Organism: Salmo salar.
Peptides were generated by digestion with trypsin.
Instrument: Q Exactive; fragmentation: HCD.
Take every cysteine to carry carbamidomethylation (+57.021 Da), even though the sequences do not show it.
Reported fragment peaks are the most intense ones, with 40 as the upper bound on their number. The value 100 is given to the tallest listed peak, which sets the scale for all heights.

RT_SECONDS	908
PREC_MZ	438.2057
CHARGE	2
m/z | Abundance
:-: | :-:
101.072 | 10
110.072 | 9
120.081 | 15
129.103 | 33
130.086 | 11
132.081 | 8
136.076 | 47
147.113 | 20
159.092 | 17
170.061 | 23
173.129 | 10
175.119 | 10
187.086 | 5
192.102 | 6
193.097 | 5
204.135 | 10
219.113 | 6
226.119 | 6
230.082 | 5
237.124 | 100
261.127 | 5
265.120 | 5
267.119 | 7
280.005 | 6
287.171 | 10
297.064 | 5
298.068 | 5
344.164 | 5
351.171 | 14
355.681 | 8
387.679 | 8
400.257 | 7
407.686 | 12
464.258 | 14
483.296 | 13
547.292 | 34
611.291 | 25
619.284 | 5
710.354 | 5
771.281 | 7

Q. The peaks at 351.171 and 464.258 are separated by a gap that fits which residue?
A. Peak-to-peak difference 113.087; matches leucine or isoleucine (L/I), residue mass 113.084.

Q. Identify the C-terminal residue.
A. Lysine, written K.

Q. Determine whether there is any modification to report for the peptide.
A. Yes, it is modified: oxidation on M3 and oxidation on M5.

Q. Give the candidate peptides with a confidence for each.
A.
- TYM(ox)IM(ox)GK, almost certain

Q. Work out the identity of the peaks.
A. 129.103 = y1-H2O; 130.086 = y1-NH3; 136.076 = immonium Y; 147.113 = y1; 204.135 = y2; 237.124 = a2; 261.127 = int M(ox)I; 265.120 = b2; 287.171 = y3-CH4SO; 351.171 = y3; 355.681 = y6-CH4SO^2; 387.679 = y6^2; 400.257 = y4-CH4SO; 464.258 = y4; 547.292 = y5-CH4SO; 611.291 = y5; 710.354 = y6-CH4SO

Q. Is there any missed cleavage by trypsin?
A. None present.

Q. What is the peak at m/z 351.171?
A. m/z 351.171 = y3; the last 3 residues (MGK), charge 1+.

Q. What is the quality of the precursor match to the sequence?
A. The m/z calculates to 438.2037, so the error is +4.5 ppm.

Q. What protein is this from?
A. Complement C3 (LOC106595495, A0A1S3QRL5), residues 1598 to 1604 (not unique: other genes encoding it, 2).